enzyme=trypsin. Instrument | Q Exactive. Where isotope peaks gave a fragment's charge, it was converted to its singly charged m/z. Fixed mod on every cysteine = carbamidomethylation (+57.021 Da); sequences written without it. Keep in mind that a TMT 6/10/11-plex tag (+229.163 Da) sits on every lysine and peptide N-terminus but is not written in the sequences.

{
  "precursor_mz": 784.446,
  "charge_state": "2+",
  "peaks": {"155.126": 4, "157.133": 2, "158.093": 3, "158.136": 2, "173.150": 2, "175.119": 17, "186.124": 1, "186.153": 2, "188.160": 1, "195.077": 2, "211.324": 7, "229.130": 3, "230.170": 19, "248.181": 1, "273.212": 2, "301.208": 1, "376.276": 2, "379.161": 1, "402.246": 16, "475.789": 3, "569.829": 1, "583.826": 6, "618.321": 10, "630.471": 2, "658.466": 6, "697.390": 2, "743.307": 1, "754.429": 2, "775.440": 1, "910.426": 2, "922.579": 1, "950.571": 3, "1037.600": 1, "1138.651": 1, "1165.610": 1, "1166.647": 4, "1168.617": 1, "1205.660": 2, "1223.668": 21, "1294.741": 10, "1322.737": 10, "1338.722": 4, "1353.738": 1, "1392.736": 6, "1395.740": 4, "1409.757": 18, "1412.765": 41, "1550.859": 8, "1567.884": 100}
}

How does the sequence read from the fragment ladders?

Precursor neutral mass is 1566.877 Da (m/z 784.446, charge state 2+).

We read the y series from the C-terminus, starting from water plus a proton (19.018):
y1 175.119: +156.101 = R
y(n) 402.246: +227.127 = a gap, perhaps A + R, or L/I + N, or Q + V
y(n) 618.321: +216.075 = a gap, perhaps D + T, or E + S
y(n) 910.426: +292.105 = a gap, perhaps E + Y
What is left from the last y ion to MH+: 657.46 = a gap, perhaps A + K(+229.16), after taking off the terminal +229.16

b ions read from the N-terminal end; the starting point is a proton (1.007):
b1 301.208: +300.201 = A with the terminal +229.16
b2 658.466: +357.258 = K(+229.16)
b4 950.571: +292.105 = a gap, perhaps E + Y
b5 1037.600: +87.029 = S
b6 1166.647: +129.047 = E
b7 1223.668: +57.021 = G
b8 1322.737: +99.069 = V
Last b ion to whole peptide (MH+, less water): 227.14 = a gap, perhaps A + R, or L/I + N, or Q + V

The complement of y 175.119 lies 71.04 from b 1322.737: A

These singly charged ions give only part of the sequence: AK[292.105]SEGVAR.

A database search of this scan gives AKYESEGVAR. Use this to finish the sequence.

292.105 = YE (calculated 292.106)
The whole peptide comes to 1566.877 Da, against 1566.877 measured.

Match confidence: 99%
Explained peaks: 158.09 = y1-NH3 | 175.12 = y1 | 229.13 = y2-NH3 | 230.17 = whole tag | 273.21 = a1 | 301.21 = b1 | 402.25 = y4 | 583.83 = b6²⁺ | 618.32 = y6 | 630.47 = a2 | 658.47 = b2 | 697.39 = b9²⁺ | 775.44 = precursor-H2O²⁺ | 910.43 = y8 | 922.58 = a4 | 950.57 = b4 | 1037.60 = b5 | 1138.65 = a6 | 1166.65 = b6 | 1205.66 = b7-H2O | 1223.67 = b7 | 1294.74 = a8 | 1322.74 = b8 | 1567.88 = precursor